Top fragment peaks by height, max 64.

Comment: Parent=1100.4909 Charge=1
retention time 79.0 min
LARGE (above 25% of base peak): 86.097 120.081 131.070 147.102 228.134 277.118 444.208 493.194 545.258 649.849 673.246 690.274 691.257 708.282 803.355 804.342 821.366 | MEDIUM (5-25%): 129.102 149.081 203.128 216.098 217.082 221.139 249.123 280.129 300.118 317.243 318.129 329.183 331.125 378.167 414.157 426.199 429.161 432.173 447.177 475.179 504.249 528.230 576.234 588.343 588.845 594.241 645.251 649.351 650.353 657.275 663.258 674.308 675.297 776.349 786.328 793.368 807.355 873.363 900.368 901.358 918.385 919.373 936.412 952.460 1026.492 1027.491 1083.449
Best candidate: FETDTNLNF
Probability correct: 0.99
Mods: none | Monoisotopic mass: 1099.4822 Da | Precursor error: +1.3 ppm | Bonds covered: 6 of 8 | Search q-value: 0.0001 | Residues the ladder does not order: F1-E2, N8-F9
What each peak is: y2 280.129, b2 277.118, b3 378.167, b4 493.194, b5 594.241, b6 708.282, b7 821.366, y7-NH3 807.355, b4-H2O 475.179, b5-H2O 576.234, b6-H2O 690.274, b6-NH3 691.257, b7-H2O 803.355, b7-NH3 804.342, b8-NH3 918.385, a2 249.123, a7 793.368, internal TDT-H2O 300.118, internal TDT 318.129, internal TNL 329.183, internal DTN 331.125, internal TDTN 432.173, internal DTNL 444.208, imm L/I 86.097, imm F 120.081

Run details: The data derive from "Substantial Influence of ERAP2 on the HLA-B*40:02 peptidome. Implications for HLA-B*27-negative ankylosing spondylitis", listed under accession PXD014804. Sample species: Homo sapiens. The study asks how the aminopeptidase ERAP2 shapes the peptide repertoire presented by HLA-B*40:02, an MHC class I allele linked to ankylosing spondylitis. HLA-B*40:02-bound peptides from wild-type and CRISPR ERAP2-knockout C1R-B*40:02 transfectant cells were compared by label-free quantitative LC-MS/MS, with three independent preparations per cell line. Sample details: strain: HMy2.C1R transfected with HLA-B*40:02; material: B lymphoblastoid cells; extract: HLA class I-bound peptides (W6/32 immunoaffinity, acid elution). Was there a digestion step? No, the peptides were measured without protease treatment. MS2 spectra: HCD, acquired on Q Exactive.